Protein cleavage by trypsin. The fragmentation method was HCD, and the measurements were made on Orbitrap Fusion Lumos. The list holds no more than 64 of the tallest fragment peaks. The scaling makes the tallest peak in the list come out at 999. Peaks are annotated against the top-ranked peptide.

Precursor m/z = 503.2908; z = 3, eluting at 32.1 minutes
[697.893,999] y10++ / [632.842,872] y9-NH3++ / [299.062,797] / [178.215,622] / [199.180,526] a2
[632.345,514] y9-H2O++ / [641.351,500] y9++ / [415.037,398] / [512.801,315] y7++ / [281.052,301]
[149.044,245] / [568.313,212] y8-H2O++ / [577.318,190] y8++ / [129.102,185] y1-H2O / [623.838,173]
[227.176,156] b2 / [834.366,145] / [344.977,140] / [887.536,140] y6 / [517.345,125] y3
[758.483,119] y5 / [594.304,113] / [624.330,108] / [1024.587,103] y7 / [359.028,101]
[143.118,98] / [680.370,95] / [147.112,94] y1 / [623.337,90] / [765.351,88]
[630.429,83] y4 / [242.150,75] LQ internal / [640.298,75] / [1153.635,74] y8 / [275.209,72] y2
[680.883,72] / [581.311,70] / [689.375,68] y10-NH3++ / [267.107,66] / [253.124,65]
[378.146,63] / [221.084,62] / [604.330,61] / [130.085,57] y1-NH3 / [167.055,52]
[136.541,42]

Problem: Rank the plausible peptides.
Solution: ILQEHEQIK[+114.0429]KK
Certainty: 95%
Also possible: ILQEHEQIKK[+114.0429]K, probability 5%
Positional isomers that this scan does not fully resolve.

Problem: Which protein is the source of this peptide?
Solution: Eukaryotic translation initiation factor 3 subunit A (EIF3A, Q14152), residues 624 to 634.

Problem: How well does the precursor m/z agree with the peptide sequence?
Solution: From the calculated m/z, 503.2912, an error of -0.8 ppm follows.

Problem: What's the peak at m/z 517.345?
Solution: The signal at m/z 517.345 is annotated y3: the last 3 residues (KKK), charge 1+.